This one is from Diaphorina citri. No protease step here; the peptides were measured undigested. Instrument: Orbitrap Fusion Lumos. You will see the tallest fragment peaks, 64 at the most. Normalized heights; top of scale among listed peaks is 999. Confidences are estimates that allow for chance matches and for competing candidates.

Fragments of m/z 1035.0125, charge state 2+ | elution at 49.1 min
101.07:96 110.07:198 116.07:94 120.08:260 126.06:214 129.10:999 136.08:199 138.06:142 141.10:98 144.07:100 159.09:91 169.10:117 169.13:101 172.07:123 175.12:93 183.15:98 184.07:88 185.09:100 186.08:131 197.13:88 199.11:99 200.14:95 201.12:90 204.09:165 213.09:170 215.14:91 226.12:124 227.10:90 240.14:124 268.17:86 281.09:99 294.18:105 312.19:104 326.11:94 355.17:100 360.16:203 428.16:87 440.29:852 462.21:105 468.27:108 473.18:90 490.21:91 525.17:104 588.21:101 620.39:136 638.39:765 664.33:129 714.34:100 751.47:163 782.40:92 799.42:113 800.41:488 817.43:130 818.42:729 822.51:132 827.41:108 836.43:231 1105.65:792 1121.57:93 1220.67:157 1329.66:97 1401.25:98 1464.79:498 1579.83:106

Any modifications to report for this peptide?
No, none to report.

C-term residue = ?
K = lysine.

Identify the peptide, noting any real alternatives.
GNGNFDPFDPWAIPTPPVK - 0.99

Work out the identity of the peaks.
y1-H2O (129.10), y4 (440.29), y10 (1105.65), y6 (638.39), y13 (1464.79), Imm-F (120.08), internal-FDP (360.16), y7 (751.47), y11 (1220.67), y6-H2O (620.39), y8 (822.51), b2 (172.07), internal-PWAI (468.27), y14 (1579.83), a5 (462.21), internal-PPV (294.18), internal-IPT (312.19), b6-NH3 (588.21), b4-NH3 (326.11), Imm-W (159.09), b5 (490.21), b5-NH3 (473.18)

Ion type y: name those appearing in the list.
y4, y6, y7, y8, y10, y11, y13 and y14.

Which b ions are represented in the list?
b2 and b5.

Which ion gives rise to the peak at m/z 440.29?
m/z: 440.29 | Ion: y4 | Description: the last 4 residues (PPVK), charge 1+

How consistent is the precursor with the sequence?
The error is +2.4 ppm relative to the theoretical m/z of 1035.0100.